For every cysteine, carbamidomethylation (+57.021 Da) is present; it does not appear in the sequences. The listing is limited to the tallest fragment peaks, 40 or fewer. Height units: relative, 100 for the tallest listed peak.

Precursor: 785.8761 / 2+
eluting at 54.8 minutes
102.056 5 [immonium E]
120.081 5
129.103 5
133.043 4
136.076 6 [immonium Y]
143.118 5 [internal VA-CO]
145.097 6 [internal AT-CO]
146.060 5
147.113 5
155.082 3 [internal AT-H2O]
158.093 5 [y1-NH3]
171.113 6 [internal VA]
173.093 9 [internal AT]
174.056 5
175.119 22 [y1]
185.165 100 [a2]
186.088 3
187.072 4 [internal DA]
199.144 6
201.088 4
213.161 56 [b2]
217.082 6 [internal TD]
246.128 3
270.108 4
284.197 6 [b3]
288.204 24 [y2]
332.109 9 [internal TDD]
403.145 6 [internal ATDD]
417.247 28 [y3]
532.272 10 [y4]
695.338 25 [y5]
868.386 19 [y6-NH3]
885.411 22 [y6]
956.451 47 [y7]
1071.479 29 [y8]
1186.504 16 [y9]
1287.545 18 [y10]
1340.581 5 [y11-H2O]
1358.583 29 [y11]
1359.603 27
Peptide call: LVATDDAW(+3.99)YDELR (prob. 0.90)
Precursor error: +4.2 ppm; Intensity explained: 87%; Bonds covered: 11 of 12; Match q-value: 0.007; Precursor neutral mass: 1569.738 Da; Order taken from the database: L1-V2

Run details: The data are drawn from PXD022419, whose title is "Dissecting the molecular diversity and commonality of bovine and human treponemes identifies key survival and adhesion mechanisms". Experimental condition: organism: Treponema sp. T19; material: cell pellet. The sample was digested using trypsin. For these measurements the instrument was Q Exactive.